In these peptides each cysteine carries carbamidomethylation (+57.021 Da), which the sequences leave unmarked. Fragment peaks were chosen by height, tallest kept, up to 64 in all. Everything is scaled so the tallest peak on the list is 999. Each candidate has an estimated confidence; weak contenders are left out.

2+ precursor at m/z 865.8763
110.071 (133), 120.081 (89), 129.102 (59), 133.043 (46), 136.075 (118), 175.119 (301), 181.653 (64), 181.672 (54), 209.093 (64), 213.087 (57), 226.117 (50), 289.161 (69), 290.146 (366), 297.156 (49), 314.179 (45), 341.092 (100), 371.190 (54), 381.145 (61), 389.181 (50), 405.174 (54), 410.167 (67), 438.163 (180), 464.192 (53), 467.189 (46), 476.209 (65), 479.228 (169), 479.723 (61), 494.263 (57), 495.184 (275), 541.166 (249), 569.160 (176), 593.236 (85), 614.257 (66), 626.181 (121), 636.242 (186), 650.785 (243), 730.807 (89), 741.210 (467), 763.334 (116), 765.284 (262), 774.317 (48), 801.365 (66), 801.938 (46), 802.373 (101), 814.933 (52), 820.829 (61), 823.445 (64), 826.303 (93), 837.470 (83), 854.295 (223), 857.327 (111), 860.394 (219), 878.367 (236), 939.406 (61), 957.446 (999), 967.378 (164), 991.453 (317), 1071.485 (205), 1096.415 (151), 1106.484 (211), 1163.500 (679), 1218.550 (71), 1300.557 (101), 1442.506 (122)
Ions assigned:
mz,ion
120.08,immonium F
133.04,immonium C(cam)
175.12,y1
209.09,b2-H2O
381.15,b4-H2O
438.16,b5-H2O
464.19,y3
479.23,y8^2+
494.26,int. PPGIE
495.18,b6-H2O
593.24,y4
763.33,y6
774.32,b8
801.37,y15^2+
860.39,y7
957.45,y8
1071.49,y9
1218.55,y10
Proposed peptide: EPDGGGFNPPGIECER [99%]
Mods: only the fixed ones | Molecular formula: C72H107N21O27S | Calculated mass: 1729.7366 Da | Error: +0.8 ppm | Matched intensity: 33% | Bonds covered: 9 of 15 | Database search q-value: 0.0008 | Source protein: Peptide synthetase MbtE (Peptide synthase) (mbtE, I6Y0L1) | Protein positions: 335-350 | Protein's organism: Mycobacterium tuberculosis | Precursor neutral mass: 1729.738 Da | Order not shown by the fragments: P2-G6, G11-I12, C14-E15

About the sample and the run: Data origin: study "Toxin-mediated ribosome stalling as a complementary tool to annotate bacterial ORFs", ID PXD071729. Sample: Mycobacterium tuberculosis H37Rv. The digestion used trypsin. Instrument for these spectra: Orbitrap Eclipse.